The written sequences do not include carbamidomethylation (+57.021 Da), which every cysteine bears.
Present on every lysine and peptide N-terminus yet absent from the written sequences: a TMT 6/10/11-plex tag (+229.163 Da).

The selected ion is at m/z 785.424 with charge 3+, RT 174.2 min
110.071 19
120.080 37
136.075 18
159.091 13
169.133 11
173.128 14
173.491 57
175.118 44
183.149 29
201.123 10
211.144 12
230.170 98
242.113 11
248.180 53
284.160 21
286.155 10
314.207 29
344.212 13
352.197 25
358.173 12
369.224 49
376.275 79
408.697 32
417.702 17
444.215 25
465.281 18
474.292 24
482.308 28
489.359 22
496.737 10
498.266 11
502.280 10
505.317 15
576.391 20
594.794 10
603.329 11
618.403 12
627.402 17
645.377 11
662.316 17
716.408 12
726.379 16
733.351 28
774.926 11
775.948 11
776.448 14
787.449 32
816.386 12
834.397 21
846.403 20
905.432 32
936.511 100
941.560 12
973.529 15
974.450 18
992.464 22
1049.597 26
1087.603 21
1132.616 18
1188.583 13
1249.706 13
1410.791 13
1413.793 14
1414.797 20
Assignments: 175.118 is y1 | 369.224 is y3 | 498.266 is y4 | 726.379 is y6 | 936.511 is y8 | 1049.597 is y9 | 1249.706 is y11 | 662.316 is b4 | 733.351 is b5 | 834.397 is b6 | 905.432 is b7 | 992.464 is b8 | 352.197 is y3-NH3 | 716.408 is y13-H2O++ | 816.386 is b6-H2O | 974.450 is b8-H2O | 1188.583 is b10-H2O | 314.207 is LTV internal | 230.170 is tag ion
Peptide candidates:
#1 GQCSATASLTVLPLVEEPPR (0.98)
PTMs: only the fixed ones | Chemical formula: C99[13C]4H173N26[15N]O33S | Calculated mass: 2353.2514 Da | Backbone bonds with an ion: 12 of 19 | Precursor neutral mass: 2353.250 Da | Residues the ladder does not order: G1-S4, T10-V11, P13-L14, V15-E16

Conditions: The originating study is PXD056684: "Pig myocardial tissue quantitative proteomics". Sample organism: Sus scrofa domesticus. Recorded for this sample: strain: Large White; material: myocardial tissue. The peptides come from proteins digested with trypsin. Fragmentation by HCD; spectra measured on Orbitrap Fusion.